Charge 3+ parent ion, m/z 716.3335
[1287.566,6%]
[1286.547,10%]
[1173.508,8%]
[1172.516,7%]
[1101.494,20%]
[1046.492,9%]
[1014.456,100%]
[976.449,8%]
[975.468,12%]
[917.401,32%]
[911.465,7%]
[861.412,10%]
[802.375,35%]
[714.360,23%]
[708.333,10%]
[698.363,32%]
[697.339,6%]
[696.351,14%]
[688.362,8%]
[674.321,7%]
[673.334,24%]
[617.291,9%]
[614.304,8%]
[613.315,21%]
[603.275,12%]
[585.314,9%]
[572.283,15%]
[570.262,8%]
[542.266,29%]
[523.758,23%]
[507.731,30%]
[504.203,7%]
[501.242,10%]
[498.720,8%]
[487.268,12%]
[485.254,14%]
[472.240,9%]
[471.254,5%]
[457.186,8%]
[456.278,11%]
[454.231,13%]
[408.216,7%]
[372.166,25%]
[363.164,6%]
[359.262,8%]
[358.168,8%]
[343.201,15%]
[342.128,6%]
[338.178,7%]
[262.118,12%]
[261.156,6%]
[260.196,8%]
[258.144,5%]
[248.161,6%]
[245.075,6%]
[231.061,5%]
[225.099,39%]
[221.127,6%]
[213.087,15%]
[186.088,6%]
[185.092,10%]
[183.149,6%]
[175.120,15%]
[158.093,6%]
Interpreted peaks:
y1 175.12
y2 338.18
y3 501.24
y4 572.28
y5 673.33
y6 802.38
y7 917.40
y8 1014.46
y8²⁺ 507.73
y9 1101.49
y10 1172.52
y11 1286.55
b2 225.10
b3 372.17
b4 485.25
b5 613.32
b6 714.36
b7 861.41
b8 975.47
b9 1046.49
b9²⁺ 523.76
y1-NH3 158.09
y8-H2O²⁺ 498.72
b6-H2O 696.35
b6-NH3 697.34
a5 585.31
SP internal 185.09
NA internal 186.09
PD internal 213.09
DE internal 245.08
FN internal 262.12
PDE internal 342.13
LQT internal 343.20
TFN internal 363.16
Match: SHFLQTFNASPDETAYYR
Conf.: 99%
Calculated mass: 2145.9756 Da
Matched intensity: 68%
Bonds covered: 16 of 17
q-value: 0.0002
Measured neutral mass: 2145.979 Da
Stretches of unproven order: S1-H2

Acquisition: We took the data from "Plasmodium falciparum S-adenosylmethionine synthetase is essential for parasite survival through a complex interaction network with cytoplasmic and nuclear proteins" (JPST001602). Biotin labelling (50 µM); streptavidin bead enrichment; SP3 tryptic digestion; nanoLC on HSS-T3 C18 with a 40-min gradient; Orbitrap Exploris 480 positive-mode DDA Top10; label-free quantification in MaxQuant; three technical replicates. Recorded for this sample: organism: Plasmodium falciparum; strain: NF54; extract: streptavidin pull-down of biotinylated proteins; method: nanoLC-MS/MS Orbitrap Exploris 480 DDA positive mode. Proteins were proteolysed with trypsin. The fragmentation method was HCD.